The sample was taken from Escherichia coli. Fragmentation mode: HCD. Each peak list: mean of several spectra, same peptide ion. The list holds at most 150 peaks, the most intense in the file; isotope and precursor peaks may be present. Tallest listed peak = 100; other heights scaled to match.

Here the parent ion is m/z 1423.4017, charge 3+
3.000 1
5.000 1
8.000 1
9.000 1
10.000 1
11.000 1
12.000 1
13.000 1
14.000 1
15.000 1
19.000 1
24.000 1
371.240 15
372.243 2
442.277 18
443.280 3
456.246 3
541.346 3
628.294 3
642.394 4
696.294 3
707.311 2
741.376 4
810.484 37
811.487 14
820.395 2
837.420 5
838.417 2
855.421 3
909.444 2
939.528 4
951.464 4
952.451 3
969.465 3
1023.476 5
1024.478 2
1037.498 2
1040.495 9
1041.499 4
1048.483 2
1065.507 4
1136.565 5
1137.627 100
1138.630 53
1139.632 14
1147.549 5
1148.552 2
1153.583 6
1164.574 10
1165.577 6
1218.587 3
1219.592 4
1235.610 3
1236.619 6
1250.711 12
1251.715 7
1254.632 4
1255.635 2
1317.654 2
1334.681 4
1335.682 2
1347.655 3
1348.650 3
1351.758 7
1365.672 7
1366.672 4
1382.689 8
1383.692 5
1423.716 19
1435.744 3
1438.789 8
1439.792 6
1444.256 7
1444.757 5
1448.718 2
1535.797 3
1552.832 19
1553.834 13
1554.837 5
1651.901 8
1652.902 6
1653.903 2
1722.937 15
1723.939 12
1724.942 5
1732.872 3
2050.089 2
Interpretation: VEVQGDLNNALTQPQNQQQLNNVAVNSTLPTEPATVAPVR (firm)
PTMs: none; Molecular formula: C181H299N55O64; Theoretical neutral mass: 4267.1833 Da; Organism: Escherichia coli
Peak identities: 371.24 -> y3+, 372.24 -> y3+ isotope, 442.28 -> y4+, 443.28 -> y4+ isotope, 456.25 -> b4+, 541.35 -> y5+, 628.29 -> b6+, 642.39 -> y6+, 741.38 -> b7+, 810.48 -> y8+, 811.49 -> y8+ isotope, 855.42 -> b8+, 939.53 -> y9+, 969.47 -> b9+, 1023.48 -> b10-NH3+, 1024.48 -> b10-NH3+ isotope, 1040.50 -> b10+, 1041.50 -> b10+ isotope, 1136.57 -> b11-NH3+, 1137.63 -> y11+, 1138.63 -> y11+ isotope, 1139.63 -> y11+ 2nd isotope, 1153.58 -> b11+, 1236.62 -> b12-H2O+, 1250.71 -> y12+, 1251.72 -> y12+ isotope, 1254.63 -> b12+, 1255.64 -> b12+ isotope, 1351.76 -> y13+, 1365.67 -> b13-NH3+, 1366.67 -> b13-NH3+ isotope, 1382.69 -> b13+, 1383.69 -> b13+ isotope, 1438.79 -> y14+, 1439.79 -> y14+ isotope, 1535.80 -> y15-NH3+, 1552.83 -> y15+, 1553.83 -> y15+ isotope, 1554.84 -> y15+ 2nd isotope, 1651.90 -> y16+, 1652.90 -> y16+ isotope, 1653.90 -> y16+ 2nd isotope, 1722.94 -> y17+, 1723.94 -> y17+ isotope, 1724.94 -> y17+ 2nd isotope, 2050.09 -> y20+